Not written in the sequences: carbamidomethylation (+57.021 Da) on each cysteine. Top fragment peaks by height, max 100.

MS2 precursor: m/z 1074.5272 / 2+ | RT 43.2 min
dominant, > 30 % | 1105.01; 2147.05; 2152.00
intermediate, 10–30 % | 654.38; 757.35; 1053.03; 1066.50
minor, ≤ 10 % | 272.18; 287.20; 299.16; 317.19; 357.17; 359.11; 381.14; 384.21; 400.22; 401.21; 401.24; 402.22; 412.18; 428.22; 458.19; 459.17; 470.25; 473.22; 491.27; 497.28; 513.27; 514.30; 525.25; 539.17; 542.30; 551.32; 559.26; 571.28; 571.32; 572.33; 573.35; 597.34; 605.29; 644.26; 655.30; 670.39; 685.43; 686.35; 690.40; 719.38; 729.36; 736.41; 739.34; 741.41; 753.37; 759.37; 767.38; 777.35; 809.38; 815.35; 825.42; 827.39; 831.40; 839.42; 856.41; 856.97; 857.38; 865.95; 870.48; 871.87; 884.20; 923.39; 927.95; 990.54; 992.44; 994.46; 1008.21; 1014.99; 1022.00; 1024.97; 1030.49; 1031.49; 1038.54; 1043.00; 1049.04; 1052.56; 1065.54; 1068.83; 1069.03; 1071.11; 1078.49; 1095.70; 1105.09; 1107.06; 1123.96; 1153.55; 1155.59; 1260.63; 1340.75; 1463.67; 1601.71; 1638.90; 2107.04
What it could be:
1) LVADAAISFTDN(deam)CVVGIEPR (0.30)
2) LVADAAISFTDNCVVGIEPR selected as M+1 (0.15)
3) something else (0.55)
Deamidation and a 13C precursor both add about 1 Da.
Observed mass: 2147.040 Da
Peak labels, taking the likeliest candidate: 654.38 -> b7 | 401.21 -> y3 | 1065.54 -> precursor-H2O²⁺ | 670.39 -> y6 | 272.18 -> y2 | 741.41 -> b8 | 514.30 -> y4 | 870.48 -> b9-H2O | 497.28 -> y4-NH3 | 470.25 -> b5 | 571.32 -> y5 | 831.40 -> y15-NH3²⁺ | 739.34 -> y13-NH3²⁺

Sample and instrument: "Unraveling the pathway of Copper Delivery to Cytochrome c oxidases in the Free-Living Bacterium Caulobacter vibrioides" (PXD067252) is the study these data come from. Origin (species): Caulobacter vibrioides NA1000. Sample conditions: strain: NA1000; material: whole cells. Digestion: trypsin. Measured on timsTOF Pro.